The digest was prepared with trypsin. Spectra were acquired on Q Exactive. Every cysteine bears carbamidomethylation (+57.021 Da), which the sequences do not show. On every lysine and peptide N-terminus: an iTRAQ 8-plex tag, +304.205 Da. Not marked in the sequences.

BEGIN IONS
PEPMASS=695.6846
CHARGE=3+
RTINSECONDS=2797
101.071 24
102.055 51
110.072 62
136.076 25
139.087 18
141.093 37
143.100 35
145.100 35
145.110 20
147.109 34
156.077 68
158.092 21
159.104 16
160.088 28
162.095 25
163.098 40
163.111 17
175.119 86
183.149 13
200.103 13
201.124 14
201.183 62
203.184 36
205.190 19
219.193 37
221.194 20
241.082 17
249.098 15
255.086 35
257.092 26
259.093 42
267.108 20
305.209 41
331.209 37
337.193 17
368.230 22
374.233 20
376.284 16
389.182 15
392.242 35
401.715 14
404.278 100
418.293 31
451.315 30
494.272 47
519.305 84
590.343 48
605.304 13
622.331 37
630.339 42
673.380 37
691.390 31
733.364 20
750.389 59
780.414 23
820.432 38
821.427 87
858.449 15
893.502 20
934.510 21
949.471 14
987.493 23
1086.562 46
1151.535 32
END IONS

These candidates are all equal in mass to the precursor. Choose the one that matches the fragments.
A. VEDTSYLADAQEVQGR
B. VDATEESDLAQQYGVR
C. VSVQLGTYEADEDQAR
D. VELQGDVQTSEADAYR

(B)
Ion matches (b and y): 3 for A, 14 for B, 2 for C and 2 for D.

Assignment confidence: 99%
Annotation: 404.278 is b1+ | 821.427 is y7+ | 175.119 is y1+ | 519.305 is b2+ | 750.389 is y6+ | 102.055 is imm E | 590.343 is b3+ | 494.272 is y4+ | 259.093 is EE internal | 820.432 is b5+ | 673.380 is b4-H2O+ | 331.209 is y3+ | 622.331 is y5+ | 1151.535 is b8+ | 691.390 is b4+ | 136.076 is imm Y | 101.071 is imm Q | 158.092 is y1-NH3+ | 934.510 is y8+ | 733.364 is y6-NH3+ | 241.082 is EE-H2O internal | 376.284 is a1+ | 949.471 is b6+ | 605.304 is y5-NH3+ | 200.103 is AQ internal